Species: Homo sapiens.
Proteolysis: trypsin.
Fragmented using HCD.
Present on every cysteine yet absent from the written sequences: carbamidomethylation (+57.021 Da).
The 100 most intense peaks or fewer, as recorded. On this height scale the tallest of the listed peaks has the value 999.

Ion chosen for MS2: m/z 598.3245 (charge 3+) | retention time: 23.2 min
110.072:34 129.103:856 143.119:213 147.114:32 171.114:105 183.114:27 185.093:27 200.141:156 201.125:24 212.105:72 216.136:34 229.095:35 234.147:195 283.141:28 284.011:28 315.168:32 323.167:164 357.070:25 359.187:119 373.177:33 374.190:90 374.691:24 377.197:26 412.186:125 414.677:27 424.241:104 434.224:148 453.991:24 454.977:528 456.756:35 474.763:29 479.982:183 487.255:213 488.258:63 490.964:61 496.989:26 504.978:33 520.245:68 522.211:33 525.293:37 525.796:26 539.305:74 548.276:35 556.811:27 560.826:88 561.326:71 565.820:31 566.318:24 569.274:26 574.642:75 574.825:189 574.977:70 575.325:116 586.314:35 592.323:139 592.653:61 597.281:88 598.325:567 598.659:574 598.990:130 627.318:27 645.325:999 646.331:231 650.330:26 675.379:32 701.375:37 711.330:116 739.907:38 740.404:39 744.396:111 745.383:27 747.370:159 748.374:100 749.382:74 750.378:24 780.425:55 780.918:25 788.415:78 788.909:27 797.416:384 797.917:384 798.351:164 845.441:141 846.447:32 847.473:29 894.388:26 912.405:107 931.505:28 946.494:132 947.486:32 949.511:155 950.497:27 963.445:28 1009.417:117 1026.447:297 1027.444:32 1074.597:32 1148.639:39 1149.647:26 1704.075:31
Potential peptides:
1. AKDEKFKTTVPNAESK (confidence 0.99)
Mods: none; Elemental formula: C78H129N21O27; Error: +8.4 ppm; Cleavages seen: 13 of 15; Protein: THO complex subunit 2 (THOC2, Q8NI27)
Explained peaks: {"129.10": "y1-H2O+", "147.11": "y1+", "183.11": "b2-NH3+", "200.14": "b2+", "216.14": "y2-H2O+", "234.15": "y2+", "283.14": "int PNA", "315.17": "b3+", "323.17": "y6++", "373.18": "int KDE", "412.19": "int PNAE", "424.24": "b7++", "434.22": "y4+", "474.76": "b8++", "520.25": "int DEKF", "525.29": "b9++", "525.80": "b9++ isotope", "548.28": "y5+", "565.82": "b10-H2O++", "566.32": "b10-H2O++ isotope", "574.64": "y15+++", "574.83": "b10++", "574.98": "y15+++ isotope", "575.33": "b10++ isotope", "592.32": "precursor-H2O+++", "592.65": "precursor-H2O+++ isotope", "598.33": "precursor+++", "598.66": "precursor+++ isotope", "598.99": "precursor+++ 2nd isotope", "627.32": "y6-H2O+", "645.33": "y6+", "646.33": "y6+ isotope", "675.38": "y12++", "701.38": "b6-H2O+", "739.91": "y13++", "740.40": "y13++ isotope", "744.40": "y7+", "780.43": "b14++", "788.42": "y14-H2O++", "797.42": "y14++", "797.92": "y14++ isotope", "845.44": "y8+", "846.45": "y8+ isotope", "847.47": "b7+", "931.51": "b8-NH3+", "946.49": "y9+", "1074.60": "y10+", "1148.64": "b10+", "1149.65": "b10+ isotope"}